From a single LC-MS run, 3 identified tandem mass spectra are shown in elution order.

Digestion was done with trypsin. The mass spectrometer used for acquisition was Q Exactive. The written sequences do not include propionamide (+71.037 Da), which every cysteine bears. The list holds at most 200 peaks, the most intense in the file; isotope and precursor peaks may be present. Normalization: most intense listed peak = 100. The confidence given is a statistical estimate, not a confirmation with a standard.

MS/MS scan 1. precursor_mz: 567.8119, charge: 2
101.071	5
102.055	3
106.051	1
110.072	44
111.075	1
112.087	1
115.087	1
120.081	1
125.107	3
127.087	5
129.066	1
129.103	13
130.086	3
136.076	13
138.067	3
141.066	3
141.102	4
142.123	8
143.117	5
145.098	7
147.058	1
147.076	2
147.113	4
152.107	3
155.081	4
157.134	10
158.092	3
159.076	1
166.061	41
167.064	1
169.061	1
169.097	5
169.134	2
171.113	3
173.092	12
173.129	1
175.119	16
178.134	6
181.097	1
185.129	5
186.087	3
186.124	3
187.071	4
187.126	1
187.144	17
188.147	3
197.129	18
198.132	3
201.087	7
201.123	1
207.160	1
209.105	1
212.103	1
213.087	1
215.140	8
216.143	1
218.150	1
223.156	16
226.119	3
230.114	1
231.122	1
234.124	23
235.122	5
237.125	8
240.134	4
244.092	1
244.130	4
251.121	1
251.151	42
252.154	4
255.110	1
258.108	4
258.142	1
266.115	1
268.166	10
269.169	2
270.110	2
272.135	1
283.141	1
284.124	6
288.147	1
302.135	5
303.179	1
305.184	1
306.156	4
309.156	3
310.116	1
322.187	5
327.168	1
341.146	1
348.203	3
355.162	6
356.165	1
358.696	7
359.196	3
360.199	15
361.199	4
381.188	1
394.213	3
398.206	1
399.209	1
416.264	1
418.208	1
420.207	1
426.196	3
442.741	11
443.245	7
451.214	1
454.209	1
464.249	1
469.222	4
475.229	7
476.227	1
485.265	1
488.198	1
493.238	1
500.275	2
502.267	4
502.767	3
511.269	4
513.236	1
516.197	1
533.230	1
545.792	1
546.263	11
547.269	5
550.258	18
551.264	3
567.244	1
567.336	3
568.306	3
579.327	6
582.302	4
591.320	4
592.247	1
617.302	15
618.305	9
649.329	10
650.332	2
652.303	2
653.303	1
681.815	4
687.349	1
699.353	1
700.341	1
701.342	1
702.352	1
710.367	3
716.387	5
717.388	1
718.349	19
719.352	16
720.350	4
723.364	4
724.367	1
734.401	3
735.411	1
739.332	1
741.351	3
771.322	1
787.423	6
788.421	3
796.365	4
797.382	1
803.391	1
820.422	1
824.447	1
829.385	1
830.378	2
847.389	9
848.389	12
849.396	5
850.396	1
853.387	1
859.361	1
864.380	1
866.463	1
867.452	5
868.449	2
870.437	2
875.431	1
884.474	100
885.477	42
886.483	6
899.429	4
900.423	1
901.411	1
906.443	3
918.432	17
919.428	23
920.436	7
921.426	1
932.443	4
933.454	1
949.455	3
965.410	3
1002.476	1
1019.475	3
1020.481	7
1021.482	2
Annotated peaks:
m/z 175.12: y1 +R
m/z 303.18: y2 +Q
m/z 416.26: y3 +L
m/z 579.33: y4 +Y
m/z 716.39: y5 +H
m/z 358.70: y5++
m/z 787.42: y6 +A
m/z 394.21: y6++
m/z 884.47: y7 +P
m/z 442.74: y7++
m/z 511.27: y8++ +H
m/z 251.15: b2 +IH
m/z 348.20: b3 +P
m/z 158.09: y1-NH3
m/z 699.35: y5-NH3
m/z 867.45: y7-NH3
m/z 223.16: a2
m/z 306.16: int. HPA
m/z 469.22: int. PAHY
m/z 582.30: int. PAHYL
m/z 710.37: int. PAHYLQ
m/z 101.07: imm Q
m/z 110.07: imm H
m/z 112.09: imm R-NH3
m/z 136.08: imm Y
m/z 111.08: imm H isotope
m/z 252.15: b2 isotope
m/z 359.20: y5++ isotope
m/z 443.25: y7++ isotope
m/z 717.39: y5 isotope
m/z 788.42: y6 isotope
m/z 868.45: y7-NH3 isotope
m/z 885.48: y7 isotope
m/z 886.48: y7 2nd isotope
Match: IHPAHYLQR (confident)
Elemental formula: C52H79N17O12 | Mass error: -0.1 ppm | Share of listed intensity explained: 35% | Cleavages seen: 8 of 8 | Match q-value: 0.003

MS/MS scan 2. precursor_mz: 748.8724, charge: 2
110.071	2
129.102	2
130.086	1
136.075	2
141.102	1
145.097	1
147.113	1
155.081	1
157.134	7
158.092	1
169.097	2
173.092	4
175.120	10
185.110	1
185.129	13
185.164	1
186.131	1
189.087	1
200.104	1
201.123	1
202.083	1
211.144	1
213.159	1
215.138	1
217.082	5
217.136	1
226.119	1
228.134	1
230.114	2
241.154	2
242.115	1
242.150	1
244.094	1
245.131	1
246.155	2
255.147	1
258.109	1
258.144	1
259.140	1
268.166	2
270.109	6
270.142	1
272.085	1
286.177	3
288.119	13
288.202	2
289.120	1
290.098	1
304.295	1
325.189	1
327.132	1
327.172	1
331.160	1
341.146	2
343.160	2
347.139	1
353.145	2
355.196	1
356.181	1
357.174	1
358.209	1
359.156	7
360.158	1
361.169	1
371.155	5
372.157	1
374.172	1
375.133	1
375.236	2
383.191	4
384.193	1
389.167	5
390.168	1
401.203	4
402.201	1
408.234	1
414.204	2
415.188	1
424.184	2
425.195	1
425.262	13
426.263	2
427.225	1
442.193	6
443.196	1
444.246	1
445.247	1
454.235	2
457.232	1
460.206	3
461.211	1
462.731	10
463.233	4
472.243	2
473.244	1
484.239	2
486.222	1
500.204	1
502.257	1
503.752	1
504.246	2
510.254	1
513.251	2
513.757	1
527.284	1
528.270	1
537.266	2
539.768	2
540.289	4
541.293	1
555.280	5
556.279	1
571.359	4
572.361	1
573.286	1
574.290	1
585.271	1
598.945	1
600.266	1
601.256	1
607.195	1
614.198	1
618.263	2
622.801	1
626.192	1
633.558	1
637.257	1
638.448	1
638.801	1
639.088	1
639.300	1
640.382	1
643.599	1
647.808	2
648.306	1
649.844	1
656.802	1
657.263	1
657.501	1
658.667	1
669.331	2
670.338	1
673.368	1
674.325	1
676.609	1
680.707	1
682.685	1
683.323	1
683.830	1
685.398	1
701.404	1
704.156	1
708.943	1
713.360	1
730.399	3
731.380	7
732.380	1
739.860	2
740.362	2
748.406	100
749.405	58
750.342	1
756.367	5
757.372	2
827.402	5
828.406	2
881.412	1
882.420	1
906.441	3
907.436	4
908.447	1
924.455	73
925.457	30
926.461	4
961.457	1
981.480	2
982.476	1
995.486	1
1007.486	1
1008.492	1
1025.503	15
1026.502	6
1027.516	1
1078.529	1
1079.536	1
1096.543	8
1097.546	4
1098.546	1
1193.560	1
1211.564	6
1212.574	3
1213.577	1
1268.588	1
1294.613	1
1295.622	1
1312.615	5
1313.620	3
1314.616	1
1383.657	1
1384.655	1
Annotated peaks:
m/z 175.12: y1 +R
m/z 288.20: y2 +L
m/z 425.26: y3 +H
m/z 540.29: y4 +D
m/z 669.33: y5 +E
m/z 756.37: y6 +S
m/z 827.40: y7 +A
m/z 414.20: y7++
m/z 924.46: y8 +P
m/z 462.73: y8++
m/z 1025.50: y9 +T
m/z 513.25: y9++
m/z 1096.54: y10 +A
m/z 1211.56: y11 +D
m/z 1312.62: y12 +T
m/z 656.80: y12++
m/z 1383.66: y13 +A
m/z 185.13: b2 +IA
m/z 286.18: b3 +T
m/z 401.20: b4 +D
m/z 472.24: b5 +A
m/z 573.29: b6 +T
m/z 158.09: y1-NH3
m/z 408.23: y3-NH3
m/z 906.44: y8-H2O
m/z 907.44: y8-NH3
m/z 1007.49: y9-H2O
m/z 504.25: y9-H2O++
m/z 1078.53: y10-H2O
m/z 539.77: y10-H2O++
m/z 1193.56: y11-H2O
m/z 1294.61: y12-H2O
m/z 647.81: y12-H2O++
m/z 683.32: y13-H2O++
m/z 268.17: b3-H2O
m/z 383.19: b4-H2O
m/z 454.24: b5-H2O
m/z 555.28: b6-H2O
m/z 157.13: a2
m/z 444.25: a5
m/z 739.86: parent-H2O++
m/z 141.10: int. PA-CO
m/z 145.10: int. AT-CO
m/z 155.08: int. AT-H2O
m/z 169.10: int. PA
m/z 173.09: int. AT
m/z 189.09: int. TD-CO
m/z 217.08: int. TD
m/z 270.11: int. ATD-H2O
m/z 288.12: int. ATD
m/z 359.16: int. ATDA
m/z 389.17: int. TDAT
m/z 637.26: int. PASEDH
m/z 110.07: imm H
m/z 186.13: b2 isotope
m/z 289.12: int. ATD isotope
m/z 360.16: int. ATDA isotope
m/z 384.19: b4-H2O isotope
m/z 390.17: int. TDAT isotope
m/z 426.26: y3 isotope
m/z 445.25: a5 isotope
m/z 463.23: y8++ isotope
m/z 473.24: b5 isotope
m/z 513.76: y9++ isotope
m/z 541.29: y4 isotope
m/z 556.28: b6-H2O isotope
m/z 574.29: b6 isotope
m/z 648.31: y12-H2O++ isotope
m/z 670.34: y5 isotope
m/z 740.36: parent-H2O++ isotope
m/z 757.37: y6 isotope
m/z 828.41: y7 isotope
m/z 908.45: y8-NH3 isotope
m/z 925.46: y8 isotope
m/z 926.46: y8 2nd isotope
m/z 1008.49: y9-H2O isotope
m/z 1026.50: y9 isotope
m/z 1079.54: y10-H2O isotope
m/z 1097.55: y10 isotope
m/z 1098.55: y10 2nd isotope
m/z 1212.57: y11 isotope
m/z 1213.58: y11 2nd isotope
m/z 1295.62: y12-H2O isotope
m/z 1313.62: y12 isotope
m/z 1314.62: y12 2nd isotope
m/z 1384.66: y13 isotope
Match: IATDATPASEDHLR (confident)
Elemental formula: C62H101N19O24 | Mass error: +2.4 ppm | Share of listed intensity explained: 56% | Cleavages seen: 13 of 13 | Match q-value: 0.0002

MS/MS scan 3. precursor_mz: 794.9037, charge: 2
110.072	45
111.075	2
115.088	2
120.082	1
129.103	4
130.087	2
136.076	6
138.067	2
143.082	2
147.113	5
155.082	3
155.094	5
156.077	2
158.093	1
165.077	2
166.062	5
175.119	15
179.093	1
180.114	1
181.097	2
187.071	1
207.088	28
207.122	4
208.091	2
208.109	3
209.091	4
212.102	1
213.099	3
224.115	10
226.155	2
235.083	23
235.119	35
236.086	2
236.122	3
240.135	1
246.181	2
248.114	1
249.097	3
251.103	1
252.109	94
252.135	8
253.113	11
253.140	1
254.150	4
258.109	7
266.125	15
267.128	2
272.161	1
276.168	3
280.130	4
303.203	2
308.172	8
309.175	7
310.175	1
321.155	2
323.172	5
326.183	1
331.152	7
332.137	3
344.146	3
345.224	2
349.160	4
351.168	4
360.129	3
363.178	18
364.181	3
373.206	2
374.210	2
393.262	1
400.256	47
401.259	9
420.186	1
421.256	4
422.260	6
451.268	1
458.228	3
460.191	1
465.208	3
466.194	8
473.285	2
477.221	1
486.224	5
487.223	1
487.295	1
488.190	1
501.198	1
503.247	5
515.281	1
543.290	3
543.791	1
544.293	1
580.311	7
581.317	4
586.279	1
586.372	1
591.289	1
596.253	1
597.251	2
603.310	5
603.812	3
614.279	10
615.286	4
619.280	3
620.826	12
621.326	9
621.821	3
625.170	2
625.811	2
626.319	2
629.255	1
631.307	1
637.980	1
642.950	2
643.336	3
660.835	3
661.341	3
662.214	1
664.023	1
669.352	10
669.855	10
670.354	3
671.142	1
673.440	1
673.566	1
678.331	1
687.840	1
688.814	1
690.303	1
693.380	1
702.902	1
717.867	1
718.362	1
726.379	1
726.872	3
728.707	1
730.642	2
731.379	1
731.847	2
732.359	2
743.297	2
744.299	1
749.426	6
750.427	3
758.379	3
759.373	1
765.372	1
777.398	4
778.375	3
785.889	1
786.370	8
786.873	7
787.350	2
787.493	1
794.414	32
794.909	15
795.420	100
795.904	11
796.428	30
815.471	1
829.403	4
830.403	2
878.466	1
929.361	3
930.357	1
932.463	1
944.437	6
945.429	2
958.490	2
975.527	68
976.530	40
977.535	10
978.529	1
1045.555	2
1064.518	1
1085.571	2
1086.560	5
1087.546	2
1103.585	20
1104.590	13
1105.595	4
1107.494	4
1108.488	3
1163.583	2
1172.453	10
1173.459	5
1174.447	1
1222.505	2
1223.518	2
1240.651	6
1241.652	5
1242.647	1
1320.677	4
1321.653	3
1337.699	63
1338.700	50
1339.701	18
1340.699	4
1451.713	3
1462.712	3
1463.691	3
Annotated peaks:
m/z 175.12: y1 +R
m/z 345.22: y3 +AV
m/z 473.29: y4 +Q
m/z 586.37: y5 +L
m/z 749.43: y6 +Y
m/z 878.47: y7 +E
m/z 975.53: y8 +P
m/z 1103.59: y9 +Q
m/z 1240.65: y10 +H
m/z 620.83: y10++
m/z 1337.70: y11 +P
m/z 669.35: y11++
m/z 726.38: y12++ +N
m/z 252.11: b2 +HN
m/z 349.16: b3 +P
m/z 486.22: b4 +H
m/z 614.28: b5 +Q
m/z 158.09: y1-NH3
m/z 1085.57: y9-H2O
m/z 1086.56: y9-NH3
m/z 543.29: y9-H2O++
m/z 1320.68: y11-NH3
m/z 660.84: y11-NH3++
m/z 717.87: y12-NH3++
m/z 235.08: b2-NH3
m/z 331.15: b3-H2O
m/z 332.14: b3-NH3
m/z 597.25: b5-NH3
m/z 224.12: a2
m/z 458.23: a4
m/z 794.91: parent++
m/z 212.10: int. NP
m/z 235.12: int. PH
m/z 266.13: int. HQ
m/z 363.18: int. PHQ
m/z 477.22: int. NPHQ
m/z 503.25: int. PEYL
m/z 631.31: int. PEYLQ
m/z 110.07: imm H
m/z 136.08: imm Y
m/z 111.08: imm H isotope
m/z 236.09: b2-NH3 isotope
m/z 236.12: int. PH isotope
m/z 253.11: b2 isotope
m/z 267.13: int. HQ isotope
m/z 364.18: int. PHQ isotope
m/z 487.22: b4 isotope
m/z 543.79: y9-H2O++ isotope
m/z 544.29: y9-H2O++ 2nd isotope
m/z 615.29: b5 isotope
m/z 621.33: y10++ isotope
m/z 661.34: y11-NH3++ isotope
m/z 669.86: y11++ isotope
m/z 670.35: y11++ 2nd isotope
m/z 750.43: y6 isotope
m/z 976.53: y8 isotope
m/z 977.54: y8 2nd isotope
m/z 1104.59: y9 isotope
m/z 1105.60: y9 2nd isotope
m/z 1241.65: y10 isotope
m/z 1242.65: y10 2nd isotope
m/z 1338.70: y11 isotope
m/z 1339.70: y11 2nd isotope
m/z 1340.70: y11 3rd isotope
Match: HNPHQPEYLQAVR (confident)
Elemental formula: C70H105N23O20 | Mass error: +1.4 ppm | Share of listed intensity explained: 55% | Cleavages seen: 11 of 12 | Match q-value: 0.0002
Probable second peptide in the scan: QPAADYDADQDPGVK, 2+, precursor 795.36. Ions: y1 147.11, y2 246.18, y3 303.20, y4 400.26, y5 515.28, y8 829.40, y9 944.44, y10 1107.49